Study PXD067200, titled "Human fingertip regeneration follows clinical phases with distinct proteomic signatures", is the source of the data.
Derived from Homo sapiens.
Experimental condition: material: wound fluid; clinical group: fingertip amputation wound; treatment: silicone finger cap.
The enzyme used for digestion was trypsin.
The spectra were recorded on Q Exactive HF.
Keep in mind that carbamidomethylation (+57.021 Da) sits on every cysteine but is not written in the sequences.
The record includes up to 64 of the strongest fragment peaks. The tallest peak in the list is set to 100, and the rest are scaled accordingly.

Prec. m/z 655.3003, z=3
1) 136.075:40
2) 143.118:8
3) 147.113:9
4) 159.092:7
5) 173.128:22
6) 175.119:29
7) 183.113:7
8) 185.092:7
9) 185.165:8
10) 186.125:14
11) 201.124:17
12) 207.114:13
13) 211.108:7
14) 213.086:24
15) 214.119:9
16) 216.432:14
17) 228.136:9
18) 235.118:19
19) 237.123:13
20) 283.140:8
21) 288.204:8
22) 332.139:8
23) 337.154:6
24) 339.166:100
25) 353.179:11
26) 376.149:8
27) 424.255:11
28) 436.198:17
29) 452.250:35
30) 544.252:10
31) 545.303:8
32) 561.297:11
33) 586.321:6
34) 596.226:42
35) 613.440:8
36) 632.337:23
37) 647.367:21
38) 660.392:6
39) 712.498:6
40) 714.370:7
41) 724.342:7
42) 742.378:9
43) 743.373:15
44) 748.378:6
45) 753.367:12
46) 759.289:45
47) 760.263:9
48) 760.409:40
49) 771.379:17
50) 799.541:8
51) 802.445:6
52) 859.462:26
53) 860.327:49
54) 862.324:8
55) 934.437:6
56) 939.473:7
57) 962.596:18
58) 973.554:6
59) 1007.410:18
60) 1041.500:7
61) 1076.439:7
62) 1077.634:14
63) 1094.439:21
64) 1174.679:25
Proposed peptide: VGNCLIGGVSFTYCCTR (99%)
Modifications: only the fixed ones
Chemical formula: C82H130N24O26S3
Calculated monoisotopic mass: 1962.8750 Da
Mass error: +2.1 ppm
Bonds covered: 10 of 16
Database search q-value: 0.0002
From protein: Defensin alpha 4 (DEFA4, P12838)
Protein positions: 79-95
Protein's organism: Homo sapiens
Precursor neutral mass: 1962.879 Da
Assignments:
175.12 y1
436.20 y3
596.23 y4
759.29 y5
860.33 y6
1007.41 y7
1094.44 y8
544.25 b5
714.37 b7
771.38 b8
1076.44 y8-H2O
753.37 b8-H2O
939.47 b10-H2O
214.12 internal GGV
228.14 internal IGG
136.08 immonium Y